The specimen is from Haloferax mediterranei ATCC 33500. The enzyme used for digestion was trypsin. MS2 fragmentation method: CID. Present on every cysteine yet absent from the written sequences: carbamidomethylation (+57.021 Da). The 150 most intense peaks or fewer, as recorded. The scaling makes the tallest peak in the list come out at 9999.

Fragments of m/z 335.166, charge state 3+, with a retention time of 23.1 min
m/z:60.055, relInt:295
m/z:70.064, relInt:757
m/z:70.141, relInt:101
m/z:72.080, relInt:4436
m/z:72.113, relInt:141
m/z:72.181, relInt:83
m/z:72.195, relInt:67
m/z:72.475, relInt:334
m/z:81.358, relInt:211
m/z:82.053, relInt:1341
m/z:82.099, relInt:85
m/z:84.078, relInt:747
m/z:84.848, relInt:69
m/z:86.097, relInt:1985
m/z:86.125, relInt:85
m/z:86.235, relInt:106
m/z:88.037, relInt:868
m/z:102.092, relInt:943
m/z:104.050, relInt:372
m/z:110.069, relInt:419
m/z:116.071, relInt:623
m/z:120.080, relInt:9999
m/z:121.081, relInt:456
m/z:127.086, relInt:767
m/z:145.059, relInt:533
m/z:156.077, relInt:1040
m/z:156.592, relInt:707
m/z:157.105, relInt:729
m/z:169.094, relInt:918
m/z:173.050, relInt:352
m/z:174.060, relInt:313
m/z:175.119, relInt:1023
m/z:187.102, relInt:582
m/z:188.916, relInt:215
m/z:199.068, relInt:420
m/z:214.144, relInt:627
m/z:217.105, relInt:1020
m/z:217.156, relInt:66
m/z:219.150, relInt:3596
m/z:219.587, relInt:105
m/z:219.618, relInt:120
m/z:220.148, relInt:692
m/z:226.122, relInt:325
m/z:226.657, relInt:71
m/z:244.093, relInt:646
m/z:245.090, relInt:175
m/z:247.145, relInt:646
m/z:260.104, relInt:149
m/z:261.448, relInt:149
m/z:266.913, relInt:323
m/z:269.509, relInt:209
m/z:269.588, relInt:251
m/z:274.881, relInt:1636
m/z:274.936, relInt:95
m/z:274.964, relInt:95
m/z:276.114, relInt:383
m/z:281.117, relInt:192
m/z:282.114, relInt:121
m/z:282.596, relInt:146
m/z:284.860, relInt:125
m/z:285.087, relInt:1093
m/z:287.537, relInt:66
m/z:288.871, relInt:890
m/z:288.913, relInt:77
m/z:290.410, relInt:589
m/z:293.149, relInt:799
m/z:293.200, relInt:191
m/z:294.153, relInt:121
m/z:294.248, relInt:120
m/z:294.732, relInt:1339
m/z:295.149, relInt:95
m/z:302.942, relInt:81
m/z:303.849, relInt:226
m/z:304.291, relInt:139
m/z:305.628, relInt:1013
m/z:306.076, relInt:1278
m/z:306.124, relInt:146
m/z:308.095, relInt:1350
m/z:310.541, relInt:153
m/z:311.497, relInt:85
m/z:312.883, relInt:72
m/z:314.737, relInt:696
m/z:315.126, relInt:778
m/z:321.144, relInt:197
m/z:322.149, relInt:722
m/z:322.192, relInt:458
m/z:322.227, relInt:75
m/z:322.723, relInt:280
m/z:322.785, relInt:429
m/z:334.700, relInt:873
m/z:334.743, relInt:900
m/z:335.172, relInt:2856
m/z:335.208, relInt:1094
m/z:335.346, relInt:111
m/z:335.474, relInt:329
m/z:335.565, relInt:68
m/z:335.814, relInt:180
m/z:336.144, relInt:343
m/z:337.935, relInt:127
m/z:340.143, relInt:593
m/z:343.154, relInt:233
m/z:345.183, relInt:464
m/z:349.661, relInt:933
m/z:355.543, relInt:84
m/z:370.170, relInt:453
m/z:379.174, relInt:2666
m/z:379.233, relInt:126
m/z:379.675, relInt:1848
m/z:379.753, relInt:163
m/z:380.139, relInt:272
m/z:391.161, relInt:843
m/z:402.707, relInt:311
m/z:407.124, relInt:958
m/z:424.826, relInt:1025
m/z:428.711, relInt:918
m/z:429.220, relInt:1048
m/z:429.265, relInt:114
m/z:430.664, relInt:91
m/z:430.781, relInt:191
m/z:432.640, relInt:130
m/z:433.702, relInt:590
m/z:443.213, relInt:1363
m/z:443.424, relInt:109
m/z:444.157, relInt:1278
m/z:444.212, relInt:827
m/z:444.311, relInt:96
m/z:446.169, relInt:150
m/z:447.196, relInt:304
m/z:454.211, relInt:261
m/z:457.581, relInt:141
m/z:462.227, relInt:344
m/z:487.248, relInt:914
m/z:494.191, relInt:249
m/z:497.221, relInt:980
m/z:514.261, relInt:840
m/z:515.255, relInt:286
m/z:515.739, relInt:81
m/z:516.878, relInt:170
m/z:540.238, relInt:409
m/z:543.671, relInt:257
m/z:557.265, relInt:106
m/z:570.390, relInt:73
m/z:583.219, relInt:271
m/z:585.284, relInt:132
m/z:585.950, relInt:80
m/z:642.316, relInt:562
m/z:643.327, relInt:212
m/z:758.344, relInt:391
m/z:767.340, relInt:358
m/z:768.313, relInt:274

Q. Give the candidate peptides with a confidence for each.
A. {"FVDGAAMHR": "near certain"}

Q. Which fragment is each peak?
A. y1 +R (175.119); y2++ +H (156.592); y3 +M (443.213); y4 +A (514.261); y5 +A (585.284); y5++ (293.149); y6 +G (642.316); y7++ +D (379.174); y8++ +V (428.711); b2 +FV (247.145); y2-NH3 (295.149); y4-NH3 (497.221); y7-H2O++ (370.170); a2 (219.150); int(DGA) (244.093); int(AMH) (340.143); imm(V) (72.080); imm(H) (110.069); imm(F) (120.080); y7++ isotope (379.675)

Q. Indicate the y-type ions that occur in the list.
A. y1, y2, y3, y4, y5, y6, y7 and y8.